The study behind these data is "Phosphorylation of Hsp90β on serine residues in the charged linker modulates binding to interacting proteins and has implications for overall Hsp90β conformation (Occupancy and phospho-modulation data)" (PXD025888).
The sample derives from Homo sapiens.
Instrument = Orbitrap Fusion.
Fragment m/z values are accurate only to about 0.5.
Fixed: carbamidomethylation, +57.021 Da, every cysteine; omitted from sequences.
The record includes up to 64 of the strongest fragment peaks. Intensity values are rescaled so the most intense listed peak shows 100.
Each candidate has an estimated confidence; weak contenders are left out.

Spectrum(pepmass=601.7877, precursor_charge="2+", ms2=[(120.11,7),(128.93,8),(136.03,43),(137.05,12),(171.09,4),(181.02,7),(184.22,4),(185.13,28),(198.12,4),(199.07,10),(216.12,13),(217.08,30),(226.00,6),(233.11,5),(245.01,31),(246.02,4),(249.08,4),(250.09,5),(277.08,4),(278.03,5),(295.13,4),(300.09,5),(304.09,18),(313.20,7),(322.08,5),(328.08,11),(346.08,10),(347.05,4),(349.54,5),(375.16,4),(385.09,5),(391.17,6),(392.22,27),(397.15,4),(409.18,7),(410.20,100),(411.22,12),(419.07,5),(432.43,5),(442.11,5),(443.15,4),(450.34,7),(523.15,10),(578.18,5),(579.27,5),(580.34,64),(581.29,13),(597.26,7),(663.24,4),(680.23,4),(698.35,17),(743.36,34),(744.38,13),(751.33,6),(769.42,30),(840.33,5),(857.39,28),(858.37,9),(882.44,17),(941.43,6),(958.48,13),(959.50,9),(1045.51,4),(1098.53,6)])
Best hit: DETNYGIPQR[Label:13C(6)15N(4)]
Assignment confidence: 99%
Mods: a heavy SILAC label on R10; Precursor mass error: +0.5 ppm; Explained intensity: 65%; Protein: Small ribosomal subunit protein RACK1 (RACK1, P63244); Taxon: Homo sapiens; Neutral mass: 1201.561 Da; Order taken from the database: D1-E2
Peaks accounted for: 136.03: Y immonium | 185.13: y1 | 217.08: a2 | 245.01: b2 | 295.13: y2-H2O | 313.20: y2 | 328.08: b3-H2O | 346.08: b3 | 392.22: y3-H2O | 410.20: y3 | 411.22: y3 13C | 442.11: b4-H2O | 523.15: y4 | 580.34: y5 | 581.29: y5 13C | 663.24: b6-NH3 | 680.23: b6 | 743.36: y6 | 744.38: y6 13C | 840.33: y7-NH3 | 857.39: y7 | 858.37: y7 13C | 941.43: y8-NH3 | 958.48: y8 | 959.50: y8 13C